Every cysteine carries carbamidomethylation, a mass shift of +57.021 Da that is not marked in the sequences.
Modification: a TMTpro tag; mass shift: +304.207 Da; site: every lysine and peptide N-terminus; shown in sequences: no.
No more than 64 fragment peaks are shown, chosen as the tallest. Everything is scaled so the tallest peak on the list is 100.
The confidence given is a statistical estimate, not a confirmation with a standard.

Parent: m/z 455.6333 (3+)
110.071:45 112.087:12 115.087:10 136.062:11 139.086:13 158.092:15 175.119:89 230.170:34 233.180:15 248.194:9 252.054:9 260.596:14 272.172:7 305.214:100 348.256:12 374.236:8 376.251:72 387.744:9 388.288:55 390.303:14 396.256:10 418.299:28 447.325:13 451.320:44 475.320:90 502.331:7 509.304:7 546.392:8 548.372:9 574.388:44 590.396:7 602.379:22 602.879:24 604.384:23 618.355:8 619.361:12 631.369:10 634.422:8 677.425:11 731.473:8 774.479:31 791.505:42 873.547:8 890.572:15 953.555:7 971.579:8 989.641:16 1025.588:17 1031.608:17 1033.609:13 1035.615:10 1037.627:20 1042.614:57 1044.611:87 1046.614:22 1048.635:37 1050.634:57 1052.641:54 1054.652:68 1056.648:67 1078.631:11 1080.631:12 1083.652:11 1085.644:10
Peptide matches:
* AVVPSKR: 0.99
Modifications: only the fixed ones; Chemical formula: C49[13C]14H111N13[15N]4O15; Monoisotopic mass: 1363.8797 Da; Error: -1.2 ppm; Intensity explained: 37%; Stretches of unproven order: P4-K6
Identified fragments:
ion	m/z
intact tag	305.214
b2	475.320
y1	175.119
b1	376.251
b3	574.388
y4	791.505
y4-NH3	774.479
y6	989.641
y5	890.572
y1-NH3	158.092
a2	447.325
imm(R-NH3)	112.087
a1	348.256
y3-NH3	677.425
y4 2+	396.256
y4-NH3 2+	387.744
a3	546.392
y5-NH3	873.547
y2-NH3	590.396

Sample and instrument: The material is from Homo sapiens. The sample: material: cortical organoids. The protease here was trypsin. MS/MS on Orbitrap Fusion Lumos, fragmentation by HCD.